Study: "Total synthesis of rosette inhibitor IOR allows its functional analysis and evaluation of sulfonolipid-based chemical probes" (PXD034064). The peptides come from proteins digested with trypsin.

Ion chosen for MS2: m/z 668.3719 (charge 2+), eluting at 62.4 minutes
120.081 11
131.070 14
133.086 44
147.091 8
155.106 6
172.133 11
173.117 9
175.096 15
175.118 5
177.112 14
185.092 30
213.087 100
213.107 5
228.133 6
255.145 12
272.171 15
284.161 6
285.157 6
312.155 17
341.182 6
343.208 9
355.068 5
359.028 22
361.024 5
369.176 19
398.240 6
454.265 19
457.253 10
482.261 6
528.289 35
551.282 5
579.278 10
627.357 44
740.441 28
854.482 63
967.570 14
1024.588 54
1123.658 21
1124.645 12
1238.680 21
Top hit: PDVGLNLVANAPR
Estimated probability: 0.99
Not ruled out: none found
Molecular formula: C58H98N18O18 | Calculated monoisotopic mass: 1334.7306 Da | Mass error: -1.0 ppm | Share of listed intensity explained: 75% | Bonds covered: 12 of 12 | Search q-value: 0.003 | Precursor neutral mass: 1334.729 Da | Cleavage: one end was not made by the enzyme
Peak identities:
| m/z | ion |
|---|---|
| 213.087 | b(2) |
| 854.482 | y(8) |
| 1024.588 | y(10) |
| 627.357 | y(6) |
| 528.289 | y(5) |
| 185.092 | a(2) |
| 740.441 | y(7) |
| 1123.658 | y(11) |
| 1238.680 | y(12) |
| 369.176 | b(4) |
| 454.265 | a(5) |
| 312.155 | b(3) |
| 272.171 | y(2) |
| 967.570 | y(9) |
| 255.145 | y(2)-NH3 |
| 457.253 | y(4) |
| 579.278 | b(6)-NH3 |
| 343.208 | y(3) |
| 228.133 | internal-LN |
| 285.157 | internal-GLN |
| 341.182 | a(4) |
| 284.161 | a(3) |
| 398.240 | internal-GLNL |
| 482.261 | b(5) |
| 175.118 | y(1) |